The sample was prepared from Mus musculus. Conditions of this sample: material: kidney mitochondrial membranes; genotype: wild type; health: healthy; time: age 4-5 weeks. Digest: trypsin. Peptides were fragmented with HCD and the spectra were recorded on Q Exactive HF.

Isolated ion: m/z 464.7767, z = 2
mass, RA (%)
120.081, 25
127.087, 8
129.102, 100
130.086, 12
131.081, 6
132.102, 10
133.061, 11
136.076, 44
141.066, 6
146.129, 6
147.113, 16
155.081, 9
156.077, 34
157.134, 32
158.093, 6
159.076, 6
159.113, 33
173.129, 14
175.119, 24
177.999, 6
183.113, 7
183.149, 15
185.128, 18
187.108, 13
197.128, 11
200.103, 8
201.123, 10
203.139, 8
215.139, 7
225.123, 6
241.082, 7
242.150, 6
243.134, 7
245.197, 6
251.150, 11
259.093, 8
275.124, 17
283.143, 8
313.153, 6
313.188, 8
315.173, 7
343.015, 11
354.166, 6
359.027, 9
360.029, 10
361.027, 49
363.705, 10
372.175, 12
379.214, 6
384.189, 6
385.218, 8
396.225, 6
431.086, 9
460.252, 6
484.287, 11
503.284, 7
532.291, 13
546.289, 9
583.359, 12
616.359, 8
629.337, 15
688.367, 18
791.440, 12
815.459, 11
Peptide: LAQPATLSK [0.30]; LAQLIQDK [0.25]
Observed mass: 927.539 Da
Peak identities, taking the likeliest candidate: 129.102 -> y1-H2O, 157.134 -> a2, 185.128 -> b2, 147.113 -> y1, 130.086 -> y1-NH3, 815.459 -> y8, 363.705 -> y7-H2O^2, 616.359 -> y6, 313.188 -> b3